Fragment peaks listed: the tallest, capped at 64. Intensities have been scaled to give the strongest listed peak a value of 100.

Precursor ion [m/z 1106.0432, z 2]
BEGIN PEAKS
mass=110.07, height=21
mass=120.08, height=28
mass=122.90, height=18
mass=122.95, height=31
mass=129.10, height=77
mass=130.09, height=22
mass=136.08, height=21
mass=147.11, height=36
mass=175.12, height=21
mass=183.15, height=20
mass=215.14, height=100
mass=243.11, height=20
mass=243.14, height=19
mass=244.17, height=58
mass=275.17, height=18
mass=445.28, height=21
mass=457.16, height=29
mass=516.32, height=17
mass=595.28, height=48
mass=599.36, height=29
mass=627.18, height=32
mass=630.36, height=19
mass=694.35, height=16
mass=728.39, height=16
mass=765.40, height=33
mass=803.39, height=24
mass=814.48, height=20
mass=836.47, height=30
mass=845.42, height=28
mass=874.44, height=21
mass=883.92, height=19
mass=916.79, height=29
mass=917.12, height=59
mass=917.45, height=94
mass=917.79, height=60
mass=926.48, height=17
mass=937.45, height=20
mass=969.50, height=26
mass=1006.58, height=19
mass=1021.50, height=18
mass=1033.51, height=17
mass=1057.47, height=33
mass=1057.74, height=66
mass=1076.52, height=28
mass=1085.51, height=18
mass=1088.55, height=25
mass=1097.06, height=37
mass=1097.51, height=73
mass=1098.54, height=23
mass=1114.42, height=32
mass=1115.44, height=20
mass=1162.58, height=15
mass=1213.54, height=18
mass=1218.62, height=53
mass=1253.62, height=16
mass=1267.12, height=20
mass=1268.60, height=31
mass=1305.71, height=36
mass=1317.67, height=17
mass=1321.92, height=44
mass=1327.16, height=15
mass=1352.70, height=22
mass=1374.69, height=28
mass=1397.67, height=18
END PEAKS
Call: SGESEDSTIADLAVALNAGQIK with a sodium ion in place of a proton (+21.982 Da); the site is not settled (low, 40%)
Precursor neutral mass: 2210.072 Da
Ion assignments: 917.45 -> y18-NH3++ | 129.10 -> y1-H2O | 1097.51 -> parent-NH3++ | 1097.06 -> parent-H2O++ | 147.11 -> y1 | 1305.71 -> y13 | 1114.42 -> b11 | 969.50 -> y19++ | 130.09 -> y1-NH3 | 445.28 -> y4 | 243.11 -> internal NAG | 814.48 -> y8 | 630.36 -> y6 | 516.32 -> y5

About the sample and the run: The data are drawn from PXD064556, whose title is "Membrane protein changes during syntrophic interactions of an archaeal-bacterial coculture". Species in the dataset: Nitratidesulfovibrio vulgaris str. Hildenborough and Methanococcus maripaludis S2. Sample conditions: treatment: monoculture; material: whole cells; medium: CCMA medium, anaerobic, 37 °C; time: stationary phase. Proteins were cut into peptides with trypsin. Acquired on Orbitrap Exploris 480 with HCD.